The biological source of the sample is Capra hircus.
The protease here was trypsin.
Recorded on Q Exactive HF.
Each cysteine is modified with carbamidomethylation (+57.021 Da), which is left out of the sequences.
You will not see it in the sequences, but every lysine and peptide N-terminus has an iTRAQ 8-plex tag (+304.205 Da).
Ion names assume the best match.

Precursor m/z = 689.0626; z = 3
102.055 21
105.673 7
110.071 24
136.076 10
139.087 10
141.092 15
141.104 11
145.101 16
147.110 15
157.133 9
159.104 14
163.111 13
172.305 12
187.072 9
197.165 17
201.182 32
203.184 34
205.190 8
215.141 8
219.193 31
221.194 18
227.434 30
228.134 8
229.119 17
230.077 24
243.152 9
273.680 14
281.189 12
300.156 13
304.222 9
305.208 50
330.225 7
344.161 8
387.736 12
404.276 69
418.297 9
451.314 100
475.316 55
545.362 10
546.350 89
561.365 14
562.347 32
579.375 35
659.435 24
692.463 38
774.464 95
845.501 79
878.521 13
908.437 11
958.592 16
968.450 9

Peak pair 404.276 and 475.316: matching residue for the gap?
The gap amounts to 71.040; the matching residue is alanine (A) at residue mass 71.037.

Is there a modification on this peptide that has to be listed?
No, none to report.

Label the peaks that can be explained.
451.314 y1 | 774.464 b5 | 546.350 b3 | 845.501 b6 | 404.276 b1 | 475.316 b2 | 692.463 y3 | 579.375 y2 | 562.347 y2-NH3 | 230.077 internal ND | 659.435 b4 | 102.055 imm E | 229.119 internal ID | 958.592 b7 | 561.365 y2-H2O | 300.156 internal AID | 878.521 y5 | 187.072 internal DA | 228.134 internal LN

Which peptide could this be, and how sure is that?
#1 VAAIDALNDGELQK (99%)

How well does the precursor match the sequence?
m/z calculated: 689.0632. Resulting error: -0.8 ppm.

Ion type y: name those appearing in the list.
y1, y2, y3 and y5.

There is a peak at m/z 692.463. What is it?
m/z 692.463: y3, the last 3 residues (LQK), charge 1+.